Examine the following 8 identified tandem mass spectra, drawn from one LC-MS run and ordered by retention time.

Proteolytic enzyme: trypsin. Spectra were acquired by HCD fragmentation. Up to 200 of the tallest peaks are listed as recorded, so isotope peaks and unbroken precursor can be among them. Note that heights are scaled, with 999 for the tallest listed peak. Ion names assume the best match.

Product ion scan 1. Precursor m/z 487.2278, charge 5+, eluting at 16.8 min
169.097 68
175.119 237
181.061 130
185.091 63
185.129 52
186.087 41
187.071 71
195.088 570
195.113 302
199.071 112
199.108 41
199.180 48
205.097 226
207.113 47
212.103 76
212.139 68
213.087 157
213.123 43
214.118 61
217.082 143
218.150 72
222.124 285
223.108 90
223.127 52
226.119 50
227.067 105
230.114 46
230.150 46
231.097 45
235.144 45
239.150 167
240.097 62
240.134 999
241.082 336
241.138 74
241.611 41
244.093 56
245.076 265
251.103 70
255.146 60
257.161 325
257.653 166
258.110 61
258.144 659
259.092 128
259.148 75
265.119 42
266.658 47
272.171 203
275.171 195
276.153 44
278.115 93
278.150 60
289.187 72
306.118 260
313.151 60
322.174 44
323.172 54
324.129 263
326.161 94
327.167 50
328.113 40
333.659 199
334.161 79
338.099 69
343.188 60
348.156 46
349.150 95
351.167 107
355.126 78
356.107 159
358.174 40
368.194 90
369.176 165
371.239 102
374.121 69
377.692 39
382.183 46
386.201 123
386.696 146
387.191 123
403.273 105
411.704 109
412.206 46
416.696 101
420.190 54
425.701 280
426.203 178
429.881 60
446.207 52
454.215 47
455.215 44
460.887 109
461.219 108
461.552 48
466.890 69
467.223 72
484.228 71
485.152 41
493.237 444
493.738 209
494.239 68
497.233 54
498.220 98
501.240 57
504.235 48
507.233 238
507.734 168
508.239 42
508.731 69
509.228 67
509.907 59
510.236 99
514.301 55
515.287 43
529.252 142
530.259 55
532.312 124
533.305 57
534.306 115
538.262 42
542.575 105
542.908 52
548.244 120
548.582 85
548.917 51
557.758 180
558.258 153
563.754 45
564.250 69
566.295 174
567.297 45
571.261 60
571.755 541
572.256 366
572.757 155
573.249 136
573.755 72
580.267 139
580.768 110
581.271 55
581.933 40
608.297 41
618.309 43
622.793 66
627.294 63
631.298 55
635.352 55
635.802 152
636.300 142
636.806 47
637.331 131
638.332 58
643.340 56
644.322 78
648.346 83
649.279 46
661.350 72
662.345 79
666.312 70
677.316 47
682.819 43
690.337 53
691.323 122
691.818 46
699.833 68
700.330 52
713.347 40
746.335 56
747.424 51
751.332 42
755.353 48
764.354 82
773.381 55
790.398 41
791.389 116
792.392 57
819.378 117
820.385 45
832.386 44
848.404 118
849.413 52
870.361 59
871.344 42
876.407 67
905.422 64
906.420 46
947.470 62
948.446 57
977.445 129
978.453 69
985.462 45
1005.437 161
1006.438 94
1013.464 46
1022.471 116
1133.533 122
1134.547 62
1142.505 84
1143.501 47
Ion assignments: b2+ 195.088, y2-H2O+ 257.161, y4-H2O++ 257.653, y2-NH3+ 258.144, y2-NH3+ isotope 259.148, y4++ 266.658, y2+ 275.171, b3-H2O+ 306.118, y5-H2O++ 322.174, b3+ 324.129, b5++ 333.659, b5++ isotope 334.161, internal PSY 348.156, internal EDE-H2O 356.107, internal EKQ-H2O 368.194, internal EDE 374.121, b6++ 382.183, internal EKQ 386.201, y6-H2O++ 386.696, y6-NH3++ 387.191, b7-H2O++ 416.696, b7++ 425.701, b7++ isotope 426.203, b11+++ 466.890, b11+++ isotope 467.223, b8++ 507.233, b8++ isotope 507.734, internal SYEK 508.239, y8-H2O++ 508.731, y8-H2O++ isotope 509.228, b12+++ 509.907, b12+++ isotope 510.236, y4-H2O+ 514.301, y4-NH3+ 515.287, internal GEWR 529.252, internal GEWR isotope 530.259, y4+ 532.312, b13+++ 548.244, b13+++ isotope 548.582, b13+++ 2nd isotope 548.917, b9++ 571.755, b9++ isotope 572.256, b9++ 2nd isotope 572.757, y9-NH3++ 573.249, y9-NH3++ isotope 573.755, b10-NH3++ 627.294, b10++ 635.802, b10++ isotope 636.300, b10++ 2nd isotope 636.806, y5-H2O+ 643.340, y5-NH3+ 644.322, b5-NH3+ 649.279, y5+ 661.350, b5+ 666.312, b11-NH3++ 691.323, b11++ 699.833, b11++ isotope 700.330, b6-NH3+ 746.335, b12-H2O++ 755.353, b12++ 764.354, y6+ 790.398, b7-H2O+ 832.386, y7+ 905.422, y7+ isotope 906.420, a8+ 985.462, b8+ 1013.464, b9+ 1142.505, b9+ isotope 1143.501
Interpretation: HGEWRPSYEKQEDEEEKQK [very strong, 99%]
Matched intensity: 41%
Observed mass: 2431.103 Da

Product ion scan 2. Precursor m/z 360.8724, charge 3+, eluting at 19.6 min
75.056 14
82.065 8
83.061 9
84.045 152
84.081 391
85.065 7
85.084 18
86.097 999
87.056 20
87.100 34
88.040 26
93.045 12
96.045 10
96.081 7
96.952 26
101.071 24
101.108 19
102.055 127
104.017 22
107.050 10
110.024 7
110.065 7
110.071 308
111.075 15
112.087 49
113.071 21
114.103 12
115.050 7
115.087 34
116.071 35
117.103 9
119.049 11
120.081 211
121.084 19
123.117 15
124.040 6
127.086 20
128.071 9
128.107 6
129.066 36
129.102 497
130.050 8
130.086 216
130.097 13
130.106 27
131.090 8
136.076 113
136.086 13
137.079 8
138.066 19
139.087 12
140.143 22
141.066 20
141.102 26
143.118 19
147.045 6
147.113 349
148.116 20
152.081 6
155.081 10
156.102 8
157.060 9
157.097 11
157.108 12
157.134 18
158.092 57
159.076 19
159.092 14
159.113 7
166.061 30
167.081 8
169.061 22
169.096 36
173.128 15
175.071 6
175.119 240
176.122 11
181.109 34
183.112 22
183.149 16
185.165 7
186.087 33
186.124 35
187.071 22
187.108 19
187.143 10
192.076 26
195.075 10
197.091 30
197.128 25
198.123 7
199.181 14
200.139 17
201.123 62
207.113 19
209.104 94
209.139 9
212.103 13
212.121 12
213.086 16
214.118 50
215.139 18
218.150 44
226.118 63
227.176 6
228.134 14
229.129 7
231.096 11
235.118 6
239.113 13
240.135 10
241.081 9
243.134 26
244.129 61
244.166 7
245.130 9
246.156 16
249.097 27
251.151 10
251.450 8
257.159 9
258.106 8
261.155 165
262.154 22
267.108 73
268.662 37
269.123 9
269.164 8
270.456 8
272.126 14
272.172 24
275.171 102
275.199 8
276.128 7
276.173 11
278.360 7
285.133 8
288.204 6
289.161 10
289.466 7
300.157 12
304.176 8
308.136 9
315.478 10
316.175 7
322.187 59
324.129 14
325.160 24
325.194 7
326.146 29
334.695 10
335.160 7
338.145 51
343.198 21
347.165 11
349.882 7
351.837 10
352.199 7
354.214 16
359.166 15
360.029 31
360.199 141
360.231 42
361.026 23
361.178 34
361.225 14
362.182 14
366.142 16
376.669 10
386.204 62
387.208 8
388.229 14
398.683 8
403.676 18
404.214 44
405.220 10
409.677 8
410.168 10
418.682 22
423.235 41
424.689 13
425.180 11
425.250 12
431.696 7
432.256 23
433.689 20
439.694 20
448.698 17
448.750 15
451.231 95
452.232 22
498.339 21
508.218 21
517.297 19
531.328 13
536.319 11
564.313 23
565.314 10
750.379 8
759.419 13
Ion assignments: Imm-E-H2O 84.045, Imm-K-NH3 84.081, Imm-K-NH3 isotope 85.084, Imm-L/I 86.097, Imm-L/I isotope 87.100, internal GA-CO 101.071, Imm-K 101.108, Imm-E 102.055, Imm-H 110.071, Imm-H isotope 111.075, internal GA 129.066, y1-H2O+ 129.102, y1-NH3+ 130.086, y1-NH3+ isotope 131.090, y1+ 147.113, y1+ isotope 148.116, a2+ 157.134, internal EG-CO 159.076, internal EG-H2O 169.061, internal AH-CO 181.109, internal EG 187.071, internal IL-CO 199.181, y2-H2O+ 200.139, y2-NH3+ 201.123, internal AH 209.104, internal EI-CO 215.139, y2+ 218.150, b4++ 226.118, internal IL 227.176, internal HE-CO 239.113, internal EI 243.134, internal HE-H2O 249.097, y3-H2O+ 257.159, internal EGA 258.106, internal HE 267.108, y3+ 275.171, y3+ isotope 276.173, internal LEG 300.157, b3-H2O+ 304.176, b3+ 322.187, internal AHE 338.145, y4-H2O+ 386.204, y4-H2O+ isotope 387.208, y4+ 404.214, y4+ isotope 405.220, a4+ 423.235, b4+ 451.231, b4+ isotope 452.232, y5+ 517.297, a5+ 536.319, b5+ 564.313, b5+ isotope 565.314, y7+ 759.419
Interpretation: LAHEILEGAK [very strong, 99%]
Matched intensity: 59%
Observed mass: 1079.595 Da

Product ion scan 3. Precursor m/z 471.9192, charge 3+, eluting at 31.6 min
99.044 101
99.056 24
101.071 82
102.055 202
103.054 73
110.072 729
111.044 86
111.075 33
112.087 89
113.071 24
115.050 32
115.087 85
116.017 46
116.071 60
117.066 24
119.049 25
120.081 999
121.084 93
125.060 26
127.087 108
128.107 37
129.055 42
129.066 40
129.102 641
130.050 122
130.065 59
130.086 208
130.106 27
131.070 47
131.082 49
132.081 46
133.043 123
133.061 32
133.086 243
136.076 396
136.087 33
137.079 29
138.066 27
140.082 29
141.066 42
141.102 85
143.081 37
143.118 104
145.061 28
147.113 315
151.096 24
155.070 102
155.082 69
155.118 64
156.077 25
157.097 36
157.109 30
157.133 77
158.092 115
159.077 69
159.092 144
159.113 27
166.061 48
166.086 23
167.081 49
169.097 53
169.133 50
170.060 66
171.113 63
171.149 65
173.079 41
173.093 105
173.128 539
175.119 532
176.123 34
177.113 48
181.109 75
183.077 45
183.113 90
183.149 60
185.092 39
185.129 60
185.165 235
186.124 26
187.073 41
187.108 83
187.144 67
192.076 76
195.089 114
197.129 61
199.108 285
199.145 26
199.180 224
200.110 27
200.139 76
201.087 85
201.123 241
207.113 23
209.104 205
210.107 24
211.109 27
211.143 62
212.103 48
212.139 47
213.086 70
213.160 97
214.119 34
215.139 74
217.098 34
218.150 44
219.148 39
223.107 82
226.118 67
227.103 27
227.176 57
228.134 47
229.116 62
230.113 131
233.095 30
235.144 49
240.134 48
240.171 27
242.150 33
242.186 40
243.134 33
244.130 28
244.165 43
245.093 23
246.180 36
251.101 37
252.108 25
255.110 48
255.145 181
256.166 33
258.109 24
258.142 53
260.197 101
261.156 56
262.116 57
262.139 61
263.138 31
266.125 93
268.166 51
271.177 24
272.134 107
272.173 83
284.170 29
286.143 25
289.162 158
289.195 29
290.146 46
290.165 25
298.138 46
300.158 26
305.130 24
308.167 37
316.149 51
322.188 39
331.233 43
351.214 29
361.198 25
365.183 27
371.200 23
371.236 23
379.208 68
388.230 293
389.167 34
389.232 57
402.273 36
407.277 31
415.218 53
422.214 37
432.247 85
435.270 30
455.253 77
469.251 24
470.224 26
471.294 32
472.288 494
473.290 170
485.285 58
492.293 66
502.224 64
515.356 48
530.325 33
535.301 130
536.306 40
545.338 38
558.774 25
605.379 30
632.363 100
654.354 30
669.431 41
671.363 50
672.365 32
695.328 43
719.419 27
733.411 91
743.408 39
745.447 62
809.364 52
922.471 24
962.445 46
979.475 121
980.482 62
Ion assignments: Imm-H 110.072, Imm-H isotope 111.075, Imm-R-NH3 112.087, Imm-F 120.081, Imm-F isotope 121.084, Imm-C(cam) 133.043, y1-H2O+ 157.109, y1-NH3+ 158.092, y1+ 175.119, y1+ isotope 176.123, a2+ 199.180, b2+ 227.176, internal AHG 266.125, y2-NH3+ 272.134, y2+ 289.162, y2+ isotope 290.165, internal IAH 322.188, y3-NH3+ 371.200, internal IAHG 379.208, y3+ 388.230, y3+ isotope 389.232, a4+ 407.277, internal HGIN 422.214, b4+ 435.270, b5+ 492.293, y4+ 535.301, y4+ isotope 536.306, y9++ 558.774, b6+ 605.379, y5+ 695.328, b7+ 719.419, y8-NH3+ 962.445, y8+ 979.475, y8+ isotope 980.482
Interpretation: IIAHGINC(cam)FVNR [very strong, 99%]
Matched intensity: 28%
Observed mass: 1412.736 Da

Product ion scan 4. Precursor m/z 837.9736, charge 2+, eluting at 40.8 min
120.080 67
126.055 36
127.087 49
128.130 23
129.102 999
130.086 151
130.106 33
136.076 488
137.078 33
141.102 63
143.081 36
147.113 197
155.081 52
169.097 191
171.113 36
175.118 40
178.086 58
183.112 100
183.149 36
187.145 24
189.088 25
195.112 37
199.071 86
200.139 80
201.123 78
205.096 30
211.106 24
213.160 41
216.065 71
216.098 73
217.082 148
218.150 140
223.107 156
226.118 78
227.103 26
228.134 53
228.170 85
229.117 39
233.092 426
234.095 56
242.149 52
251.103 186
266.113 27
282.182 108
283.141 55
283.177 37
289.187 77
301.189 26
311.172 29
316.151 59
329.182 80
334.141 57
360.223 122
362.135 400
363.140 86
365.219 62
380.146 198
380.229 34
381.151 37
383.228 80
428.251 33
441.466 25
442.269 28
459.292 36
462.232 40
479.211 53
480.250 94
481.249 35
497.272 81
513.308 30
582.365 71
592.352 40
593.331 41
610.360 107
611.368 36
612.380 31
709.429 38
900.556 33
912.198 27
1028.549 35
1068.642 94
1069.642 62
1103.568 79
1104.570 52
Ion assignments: y1-H2O+ 129.102, y1-NH3+ 130.086, y1-H2O+ isotope 130.106, Imm-Y 136.076, Imm-Y isotope 137.078, internal PA-CO 141.102, internal AA 143.081, y1+ 147.113, internal PA 169.097, internal VA 171.113, internal SE-CO 189.088, internal SE-H2O 199.071, y2-H2O+ 200.139, y2-NH3+ 201.123, internal EV-H2O 211.106, internal LV 213.160, internal TN 216.098, internal SE 217.082, y2+ 218.150, a2+ 223.107, internal NL 228.134, internal VK 228.170, internal EV 229.117, b2-H2O+ 233.092, b2-H2O+ isotope 234.095, internal VAA 242.149, b2+ 251.103, internal PAL 282.182, y3+ 289.187, internal LTN-H2O 311.172, internal SEV 316.151, internal LTN 329.182, y4+ 360.223, b3-H2O+ 362.135, b3-H2O+ isotope 363.140, b3+ 380.146, b3+ isotope 381.151, internal PALT 383.228, internal TNLV 428.251, y5-NH3+ 442.269, y5+ 459.292, b4+ 479.211, internal PALTN 497.272, y9+ 900.556, y11+ 1068.642, y11+ isotope 1069.642, b10+ 1103.568, b10+ isotope 1104.570
Interpretation: YSEVKPALTNLVAAAK [very strong, 99%]
Matched intensity: 78%
Observed mass: 1673.933 Da

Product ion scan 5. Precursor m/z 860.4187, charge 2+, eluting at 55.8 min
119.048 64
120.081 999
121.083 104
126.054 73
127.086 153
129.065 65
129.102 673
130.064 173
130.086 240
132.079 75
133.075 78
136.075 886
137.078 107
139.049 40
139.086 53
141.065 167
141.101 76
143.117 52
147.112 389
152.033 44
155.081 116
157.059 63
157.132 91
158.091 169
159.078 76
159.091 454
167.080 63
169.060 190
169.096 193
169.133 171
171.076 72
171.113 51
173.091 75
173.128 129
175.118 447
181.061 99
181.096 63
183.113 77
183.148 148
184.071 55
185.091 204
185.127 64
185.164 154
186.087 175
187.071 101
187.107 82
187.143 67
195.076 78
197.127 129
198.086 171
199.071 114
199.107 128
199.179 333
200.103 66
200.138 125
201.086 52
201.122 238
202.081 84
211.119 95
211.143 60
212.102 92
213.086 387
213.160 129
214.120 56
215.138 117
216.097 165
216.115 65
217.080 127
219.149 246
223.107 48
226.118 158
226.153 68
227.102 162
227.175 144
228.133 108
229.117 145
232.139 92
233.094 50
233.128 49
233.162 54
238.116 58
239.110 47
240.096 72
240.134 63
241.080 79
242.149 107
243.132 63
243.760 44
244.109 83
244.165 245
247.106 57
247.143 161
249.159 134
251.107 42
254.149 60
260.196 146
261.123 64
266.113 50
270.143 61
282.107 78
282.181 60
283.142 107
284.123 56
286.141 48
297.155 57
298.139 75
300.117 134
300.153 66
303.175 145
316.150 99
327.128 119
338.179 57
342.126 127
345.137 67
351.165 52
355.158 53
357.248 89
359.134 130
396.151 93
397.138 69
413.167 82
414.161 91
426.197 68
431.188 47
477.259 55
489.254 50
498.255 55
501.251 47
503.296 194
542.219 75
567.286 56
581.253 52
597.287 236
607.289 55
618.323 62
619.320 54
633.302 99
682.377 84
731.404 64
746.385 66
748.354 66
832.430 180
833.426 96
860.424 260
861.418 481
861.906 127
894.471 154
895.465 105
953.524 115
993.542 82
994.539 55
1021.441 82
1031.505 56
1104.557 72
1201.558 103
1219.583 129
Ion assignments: y1-H2O+ 129.102, y1-NH3+ 130.086, Imm-Y 136.075, Imm-Y isotope 137.078, y1+ 147.112, a2+ 158.091, Imm-W 159.091, b2-NH3+ 169.060, b2+ 186.087, y2+ 260.196, b3-NH3+ 266.113, internal PDS-H2O 282.107, b3+ 283.142, internal LDG 286.141, internal PDS 300.117, internal NPD 327.128, internal DGW 359.134, internal NPDS 414.161, y4+ 503.296, internal PDSNQ 542.219, y5+ 618.323, y6+ 731.404, y7+ 894.471, y8+ 993.542, y8+ isotope 994.539
Interpretation: ANPDSNQVYLDGWLK [very strong, 99%]
Matched intensity: 25%
Observed mass: 1718.823 Da

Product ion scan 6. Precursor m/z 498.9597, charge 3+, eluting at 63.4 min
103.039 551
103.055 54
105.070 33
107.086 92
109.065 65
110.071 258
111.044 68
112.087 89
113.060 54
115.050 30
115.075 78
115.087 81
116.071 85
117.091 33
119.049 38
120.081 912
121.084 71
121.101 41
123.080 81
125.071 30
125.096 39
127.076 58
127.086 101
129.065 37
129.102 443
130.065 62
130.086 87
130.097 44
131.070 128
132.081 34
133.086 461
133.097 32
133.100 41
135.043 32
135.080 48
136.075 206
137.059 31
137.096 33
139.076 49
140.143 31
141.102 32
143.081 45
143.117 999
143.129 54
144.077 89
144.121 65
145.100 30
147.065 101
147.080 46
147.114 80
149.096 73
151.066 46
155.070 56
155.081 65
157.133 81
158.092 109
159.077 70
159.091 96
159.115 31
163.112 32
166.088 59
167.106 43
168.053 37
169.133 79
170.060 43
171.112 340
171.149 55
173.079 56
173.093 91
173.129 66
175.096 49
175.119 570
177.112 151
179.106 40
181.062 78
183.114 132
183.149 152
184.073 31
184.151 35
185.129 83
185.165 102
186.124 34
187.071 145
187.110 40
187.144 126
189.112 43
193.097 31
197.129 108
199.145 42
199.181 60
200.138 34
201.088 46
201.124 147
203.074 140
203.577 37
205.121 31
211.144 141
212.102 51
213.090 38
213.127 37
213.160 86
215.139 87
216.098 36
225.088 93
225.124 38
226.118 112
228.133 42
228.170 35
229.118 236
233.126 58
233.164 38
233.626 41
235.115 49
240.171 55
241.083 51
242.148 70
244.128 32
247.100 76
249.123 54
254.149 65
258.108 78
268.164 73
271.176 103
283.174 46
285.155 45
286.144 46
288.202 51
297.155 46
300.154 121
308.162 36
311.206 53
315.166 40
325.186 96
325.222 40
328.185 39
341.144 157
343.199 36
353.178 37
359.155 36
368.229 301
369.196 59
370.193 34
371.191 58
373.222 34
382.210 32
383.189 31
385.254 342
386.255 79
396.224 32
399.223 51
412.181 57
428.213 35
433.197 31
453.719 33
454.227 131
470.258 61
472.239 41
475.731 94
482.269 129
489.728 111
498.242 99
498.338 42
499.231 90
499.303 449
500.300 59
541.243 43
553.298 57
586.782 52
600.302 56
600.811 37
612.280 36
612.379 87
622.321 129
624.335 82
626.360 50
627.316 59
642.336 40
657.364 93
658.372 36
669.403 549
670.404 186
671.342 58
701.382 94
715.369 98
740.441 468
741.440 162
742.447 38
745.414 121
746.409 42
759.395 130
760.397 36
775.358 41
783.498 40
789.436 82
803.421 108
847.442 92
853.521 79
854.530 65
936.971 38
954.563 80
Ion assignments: Imm-R-NH3 112.087, a2+ 143.117, a2+ isotope 144.121, y1-NH3+ 158.092, b2+ 171.112, y1+ 175.119, internal AAT-H2O 226.118, internal IAG 242.148, internal AAT 244.128, internal DAA 258.108, y2-NH3+ 271.176, internal GLN 285.155, y2+ 288.202, internal LDA 300.154, internal LNP 325.186, internal VLD 328.185, internal TIAG 343.199, internal DAAT 359.155, y3-NH3+ 368.229, internal LDAA 371.191, internal GLNP 382.210, y3+ 385.254, y3+ isotope 386.255, b4+ 399.223, b5+ 470.258, y4-NH3+ 482.269, y5+ 612.379, b7-H2O+ 624.335, b7+ 642.336, y6+ 669.403, y6+ isotope 670.404, y7+ 740.441, y7+ isotope 741.440, y7+ 2nd isotope 742.447, y8+ 853.521, y8+ isotope 854.530, y9+ 954.563
Interpretation: AVLDAATIAGLNPLR [very strong, 99%]
Matched intensity: 31%
Observed mass: 1493.857 Da

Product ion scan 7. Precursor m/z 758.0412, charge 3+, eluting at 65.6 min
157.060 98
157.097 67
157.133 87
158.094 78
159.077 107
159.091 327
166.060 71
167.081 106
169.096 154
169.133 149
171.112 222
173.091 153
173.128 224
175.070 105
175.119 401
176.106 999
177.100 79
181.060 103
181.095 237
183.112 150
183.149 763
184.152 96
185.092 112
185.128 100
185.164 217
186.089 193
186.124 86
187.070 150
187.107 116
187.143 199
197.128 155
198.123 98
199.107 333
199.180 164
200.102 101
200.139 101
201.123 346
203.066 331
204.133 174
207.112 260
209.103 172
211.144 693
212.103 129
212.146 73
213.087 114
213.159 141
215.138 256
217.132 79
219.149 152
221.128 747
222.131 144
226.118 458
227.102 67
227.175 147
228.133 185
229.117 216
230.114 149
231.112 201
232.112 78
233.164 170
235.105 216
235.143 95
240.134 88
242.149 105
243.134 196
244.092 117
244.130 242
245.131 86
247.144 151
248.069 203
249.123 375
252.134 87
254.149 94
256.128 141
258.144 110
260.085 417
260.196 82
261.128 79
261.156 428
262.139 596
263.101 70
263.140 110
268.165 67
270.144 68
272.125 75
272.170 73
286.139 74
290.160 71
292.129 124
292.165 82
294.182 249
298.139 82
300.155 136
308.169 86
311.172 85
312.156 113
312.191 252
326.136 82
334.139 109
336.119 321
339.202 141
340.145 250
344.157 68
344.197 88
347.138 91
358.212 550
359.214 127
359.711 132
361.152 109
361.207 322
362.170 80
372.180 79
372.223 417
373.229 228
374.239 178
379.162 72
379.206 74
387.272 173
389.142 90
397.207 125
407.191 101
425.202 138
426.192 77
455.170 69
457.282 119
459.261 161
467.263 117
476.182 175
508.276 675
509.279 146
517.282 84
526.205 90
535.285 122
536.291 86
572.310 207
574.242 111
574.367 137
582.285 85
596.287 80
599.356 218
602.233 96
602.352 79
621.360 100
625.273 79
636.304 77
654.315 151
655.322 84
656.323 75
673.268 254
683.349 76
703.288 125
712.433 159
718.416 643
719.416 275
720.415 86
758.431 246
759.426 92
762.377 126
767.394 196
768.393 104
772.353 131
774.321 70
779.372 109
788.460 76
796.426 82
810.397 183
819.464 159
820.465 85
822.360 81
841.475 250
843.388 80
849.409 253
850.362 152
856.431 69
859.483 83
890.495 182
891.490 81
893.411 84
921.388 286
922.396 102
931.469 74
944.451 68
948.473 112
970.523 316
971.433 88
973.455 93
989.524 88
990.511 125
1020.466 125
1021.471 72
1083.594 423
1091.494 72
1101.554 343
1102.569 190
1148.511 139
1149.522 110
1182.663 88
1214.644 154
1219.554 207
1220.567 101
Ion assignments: internal AGA 200.102, a2+ 221.128, a2+ isotope 222.131, internal VAG 228.133, b2-H2O+ 231.112, internal AVA 242.149, y2-H2O+ 244.130, y2-H2O+ isotope 245.131, b2+ 249.123, internal ATP-H2O 252.134, y2+ 262.139, y2+ isotope 263.140, internal ATP 270.144, internal GAY 292.129, internal TPI-H2O 294.182, internal HAV 308.169, internal TPI 312.191, internal FDA 334.139, internal AMH 340.145, internal PIF 358.212, internal PIF isotope 359.214, y6++ 359.711, y3+ 361.207, internal FVD 362.170, internal HAVA 379.206, internal AYAT 407.191, internal DAMH 455.170, internal PIFV 457.282, internal TPIF 459.261, y4+ 508.276, y4+ isotope 509.279, internal PIFVD 572.310, y5+ 621.360, y6+ 718.416, y6+ isotope 719.416, y6+ 2nd isotope 720.415, y7+ 819.464, y7+ isotope 820.465, a7+ 822.360, b7+ 850.362, y8+ 890.495, b8+ 921.388, b8+ isotope 922.396, b9+ 1020.466, b9+ isotope 1021.471, b10+ 1091.494, b11+ 1148.511, b11+ isotope 1149.522, b12+ 1219.554, b12+ isotope 1220.567
Interpretation: FTFDAMHAVAGAYATPIFVDK [very strong, 99%]
Matched intensity: 29%
Observed mass: 2271.102 Da

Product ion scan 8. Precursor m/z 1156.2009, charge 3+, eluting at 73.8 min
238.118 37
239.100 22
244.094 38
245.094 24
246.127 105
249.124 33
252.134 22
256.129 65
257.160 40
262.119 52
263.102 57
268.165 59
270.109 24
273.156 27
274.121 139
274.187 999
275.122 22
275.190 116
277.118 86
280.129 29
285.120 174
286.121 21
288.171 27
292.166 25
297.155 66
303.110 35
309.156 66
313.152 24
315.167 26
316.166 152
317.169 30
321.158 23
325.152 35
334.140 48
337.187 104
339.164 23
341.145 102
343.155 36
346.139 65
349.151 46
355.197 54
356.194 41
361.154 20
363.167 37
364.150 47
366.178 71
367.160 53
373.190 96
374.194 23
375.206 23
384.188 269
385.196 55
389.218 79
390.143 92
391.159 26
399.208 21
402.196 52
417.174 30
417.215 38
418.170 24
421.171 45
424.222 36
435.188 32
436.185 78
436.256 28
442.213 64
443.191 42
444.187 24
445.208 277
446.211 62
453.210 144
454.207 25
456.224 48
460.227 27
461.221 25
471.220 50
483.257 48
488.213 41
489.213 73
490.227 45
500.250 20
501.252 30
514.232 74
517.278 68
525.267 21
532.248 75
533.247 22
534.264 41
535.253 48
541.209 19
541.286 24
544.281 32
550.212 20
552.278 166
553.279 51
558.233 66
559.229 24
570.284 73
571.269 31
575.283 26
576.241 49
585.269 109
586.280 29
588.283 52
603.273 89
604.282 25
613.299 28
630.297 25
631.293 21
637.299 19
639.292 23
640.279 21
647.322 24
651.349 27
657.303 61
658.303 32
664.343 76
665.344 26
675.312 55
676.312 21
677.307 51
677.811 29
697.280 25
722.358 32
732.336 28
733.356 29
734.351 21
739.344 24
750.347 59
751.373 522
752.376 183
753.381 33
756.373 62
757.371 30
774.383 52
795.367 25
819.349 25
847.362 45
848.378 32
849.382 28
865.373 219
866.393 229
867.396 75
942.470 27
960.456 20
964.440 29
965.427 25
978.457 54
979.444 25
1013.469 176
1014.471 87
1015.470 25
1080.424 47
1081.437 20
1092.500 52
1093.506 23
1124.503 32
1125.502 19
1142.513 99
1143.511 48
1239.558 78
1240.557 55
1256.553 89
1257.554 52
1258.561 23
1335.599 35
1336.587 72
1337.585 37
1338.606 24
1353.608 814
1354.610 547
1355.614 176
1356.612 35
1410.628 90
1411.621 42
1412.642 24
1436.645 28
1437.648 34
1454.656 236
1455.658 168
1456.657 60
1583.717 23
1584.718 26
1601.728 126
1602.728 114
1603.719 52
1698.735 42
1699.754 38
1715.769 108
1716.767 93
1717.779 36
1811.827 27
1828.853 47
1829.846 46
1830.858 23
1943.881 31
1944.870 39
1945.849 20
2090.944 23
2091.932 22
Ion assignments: internal NE 244.094, internal FT 249.124, b3-H2O+ 256.129, y2-NH3+ 257.160, internal NF 262.119, internal FD 263.102, y2+ 274.187, y2+ isotope 275.190, internal FE 277.118, internal VSQ-H2O 297.155, internal TPN 313.152, internal VSQ 315.167, internal PAF 316.166, internal PAF isotope 317.169, internal AFD 334.140, internal PNE 341.145, internal FES-H2O 346.139, internal NFT 363.167, internal FES 364.150, internal C(cam)VI 373.190, internal C(cam)VI isotope 374.194, internal LNF 375.206, b4-H2O+ 384.188, y3+ 389.218, internal NEF 391.159, b4+ 402.196, internal SAFD 421.171, internal AFES 435.188, internal PAFE 445.208, internal PAFE isotope 446.211, internal PNEF 488.213, internal FDLN 490.227, y4-NH3+ 500.250, internal QC(cam)VI 501.252, y4+ 517.278, y5+ 664.343, y5+ isotope 665.344, y11++ 677.307, y11++ isotope 677.811, y6-H2O+ 733.356, y6+ 751.373, y6+ isotope 752.376, y6+ 2nd isotope 753.381, b7-H2O+ 756.373, b7-H2O+ isotope 757.371, b7+ 774.383, b9+ 942.470, y8+ 1013.469, y8+ isotope 1014.471, y8+ 2nd isotope 1015.470, y9-H2O+ 1124.503, y9-H2O+ isotope 1125.502, y9+ 1142.513, y9+ isotope 1143.511, y10+ 1256.553, y10+ isotope 1257.554, y10+ 2nd isotope 1258.561, y11-H2O+ 1335.599, y11-NH3+ 1336.587, y11-NH3+ isotope 1337.585, y23-NH3++ 1338.606, y11+ 1353.608, y11+ isotope 1354.610, y11+ 2nd isotope 1355.614, y11+ 3rd isotope 1356.612, y12-H2O+ 1436.645, y12-H2O+ isotope 1437.648, y12+ 1454.656, y12+ isotope 1455.658, y12+ 2nd isotope 1456.657, y13-H2O+ 1583.717, y13-H2O+ isotope 1584.718, y13+ 1601.728, y13+ isotope 1602.728, y13+ 2nd isotope 1603.719, y14-NH3+ 1698.735, y14+ 1715.769, y14+ isotope 1716.767, y14+ 2nd isotope 1717.779, y15-NH3+ 1811.827, y15+ 1828.853, y15+ isotope 1829.846, y15+ 2nd isotope 1830.858, y16+ 1943.881, y16+ isotope 1944.870, y17+ 2090.944, y17+ isotope 2091.932
Interpretation: SVSQC(cam)VIPAFESAFDLNFTPNEFDSFQDVR [strong, 85%]; else SVSQC(cam)IVPAFESAFDLNFTPNEFDSFQDVR [very weak, 15%]
Matched intensity: 60%
Observed mass: 3465.581 Da